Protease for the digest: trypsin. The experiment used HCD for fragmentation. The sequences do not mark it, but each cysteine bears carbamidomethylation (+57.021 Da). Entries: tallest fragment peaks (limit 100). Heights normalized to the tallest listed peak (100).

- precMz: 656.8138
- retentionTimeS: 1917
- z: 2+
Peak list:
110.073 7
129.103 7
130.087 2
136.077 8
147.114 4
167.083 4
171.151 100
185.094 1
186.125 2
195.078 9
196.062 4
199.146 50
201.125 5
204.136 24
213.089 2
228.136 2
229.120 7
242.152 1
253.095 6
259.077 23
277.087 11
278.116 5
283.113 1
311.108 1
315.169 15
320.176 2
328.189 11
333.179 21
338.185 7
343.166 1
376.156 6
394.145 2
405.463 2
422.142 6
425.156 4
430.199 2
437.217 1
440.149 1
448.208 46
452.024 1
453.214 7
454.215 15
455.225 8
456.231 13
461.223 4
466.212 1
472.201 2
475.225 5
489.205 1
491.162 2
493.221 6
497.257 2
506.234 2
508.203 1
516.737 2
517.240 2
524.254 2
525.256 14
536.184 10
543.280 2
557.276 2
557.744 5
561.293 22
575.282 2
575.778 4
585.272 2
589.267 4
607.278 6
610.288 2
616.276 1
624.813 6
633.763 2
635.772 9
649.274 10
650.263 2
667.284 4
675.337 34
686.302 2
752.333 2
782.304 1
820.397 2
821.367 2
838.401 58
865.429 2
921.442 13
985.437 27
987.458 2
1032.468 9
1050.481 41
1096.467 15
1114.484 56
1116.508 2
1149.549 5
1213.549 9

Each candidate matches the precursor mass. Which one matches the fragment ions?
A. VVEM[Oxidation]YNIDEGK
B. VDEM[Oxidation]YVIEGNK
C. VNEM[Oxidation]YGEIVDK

Pick A, VVEM[Oxidation]YNIDEGK. Totals of matched b and y ions: 17 for A, 3 for B and 4 for C.

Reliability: 0.99
Peak labels: y1+ 147.11, y2+ 204.14, y3+ 333.18, y4+ 448.21, y5+ 561.29, y6+ 675.34, y7+ 838.40, y8+ 985.44, y8++ 493.22, y9+ 1114.48, y9++ 557.74, y10+ 1213.55, y10++ 607.28, b2+ 199.15, b3+ 328.19, b4+ 475.23, b6+ 752.33, y1-H2O+ 129.10, y1-NH3+ 130.09, y2-H2O+ 186.13, y3-H2O+ 315.17, y4-H2O+ 430.20, y5-H2O+ 543.28, y7-H2O+ 820.40, y7-NH3+ 821.37, y8-CH4SO+ 921.44, y8-CH4SO++ 461.22, y9-CH4SO+ 1050.48, y9-H2O+ 1096.47, y10-CH4SO+ 1149.55, y10-CH4SO++ 575.28, a2+ 171.15, precursor-CH4SO++ 624.81, int VE-CO 201.13, int NI 228.14, int VE 229.12, int EM[Oxidation]-H2O 259.08, int EM[Oxidation] 277.09, int YN 278.12, int M[Oxidation]Y-CO 283.11, int M[Oxidation]Y 311.11, int NID 343.17, int VEM[Oxidation] 376.16, int EM[Oxidation]Y-H2O 422.14, int EM[Oxidation]Y 440.15, Imm-Y 136.08